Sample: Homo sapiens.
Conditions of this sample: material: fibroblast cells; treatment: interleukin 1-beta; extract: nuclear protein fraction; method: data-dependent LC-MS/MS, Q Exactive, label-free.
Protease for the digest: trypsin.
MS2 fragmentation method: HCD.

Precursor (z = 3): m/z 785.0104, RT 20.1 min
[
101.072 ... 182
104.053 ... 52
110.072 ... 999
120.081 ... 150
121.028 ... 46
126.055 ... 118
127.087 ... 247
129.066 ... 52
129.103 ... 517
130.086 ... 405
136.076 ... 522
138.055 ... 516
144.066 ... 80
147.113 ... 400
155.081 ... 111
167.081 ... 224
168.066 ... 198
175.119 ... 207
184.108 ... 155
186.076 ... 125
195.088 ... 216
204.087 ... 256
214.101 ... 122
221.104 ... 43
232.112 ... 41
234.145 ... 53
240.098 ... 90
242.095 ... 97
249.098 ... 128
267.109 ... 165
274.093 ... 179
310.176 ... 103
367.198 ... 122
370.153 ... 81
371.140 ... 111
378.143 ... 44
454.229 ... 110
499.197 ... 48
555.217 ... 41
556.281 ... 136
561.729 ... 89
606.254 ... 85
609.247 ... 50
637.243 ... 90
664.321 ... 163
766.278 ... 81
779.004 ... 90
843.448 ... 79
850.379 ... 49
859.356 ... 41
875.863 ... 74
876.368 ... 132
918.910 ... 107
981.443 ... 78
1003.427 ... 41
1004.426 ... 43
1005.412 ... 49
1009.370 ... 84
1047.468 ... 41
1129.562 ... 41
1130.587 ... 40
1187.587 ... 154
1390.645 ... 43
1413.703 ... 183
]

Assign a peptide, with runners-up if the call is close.
1) QMQEHEQDSELREQMSGYK: 99%

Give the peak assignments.
101.072	a1+
104.053	imm M
110.072	imm H
129.103	y1-H2O+
130.086	y1-NH3+
136.076	imm Y
147.113	y1+
232.112	a2+
242.095	b2-H2O+
249.098	int. EH-H2O
267.109	int. EH
310.176	y2+
367.198	y3+
370.153	b3-H2O+
371.140	b3-NH3+
454.229	y4+
499.197	b4-H2O+
556.281	y9++
637.243	b5-NH3+
664.321	y11++
766.278	b6-NH3+
779.004	precursor-H2O+++
850.379	y14++
876.368	b14-NH3++
918.910	y15++
981.443	y8-NH3+
1009.370	b8-NH3+
1047.468	y17++